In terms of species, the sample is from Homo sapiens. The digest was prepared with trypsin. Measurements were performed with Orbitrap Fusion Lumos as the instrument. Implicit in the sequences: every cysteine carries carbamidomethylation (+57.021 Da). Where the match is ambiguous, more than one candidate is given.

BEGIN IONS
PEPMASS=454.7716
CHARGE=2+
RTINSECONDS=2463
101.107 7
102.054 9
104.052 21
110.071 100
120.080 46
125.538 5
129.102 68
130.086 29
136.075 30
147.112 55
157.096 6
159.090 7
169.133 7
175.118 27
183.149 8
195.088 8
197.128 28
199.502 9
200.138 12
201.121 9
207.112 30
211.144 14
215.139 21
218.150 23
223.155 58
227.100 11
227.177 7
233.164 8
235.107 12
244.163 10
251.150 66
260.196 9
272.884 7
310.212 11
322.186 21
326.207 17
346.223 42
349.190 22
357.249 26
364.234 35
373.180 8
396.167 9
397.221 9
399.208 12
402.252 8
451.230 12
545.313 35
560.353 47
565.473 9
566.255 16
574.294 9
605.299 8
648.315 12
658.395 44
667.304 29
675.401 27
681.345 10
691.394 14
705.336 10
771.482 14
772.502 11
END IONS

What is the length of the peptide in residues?
8 amino acid residues.

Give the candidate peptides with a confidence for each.
HLLPVMAK
Confidence: very high, 99%

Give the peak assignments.
immonium K 101.107, immonium M 104.052, immonium H 110.071, y1-H2O 129.102, y1-NH3 130.086, y1 147.112, int(PV-CO) 169.133, int(LP-CO) 183.149, int(PV) 197.128, y2-H2O 200.138, y2-NH3 201.121, int(LP) 211.144, y2 218.150, a2 223.155, int(LL) 227.177, b2 251.150, int(LPV) 310.212, b3-H2O 346.223, y3 349.190, b3 364.234, int(PVMA) 399.208, y5 545.313, b5 560.353, y6 658.395, b6 691.394, y7 771.482

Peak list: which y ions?
y1, y2, y3, y5, y6 and y7.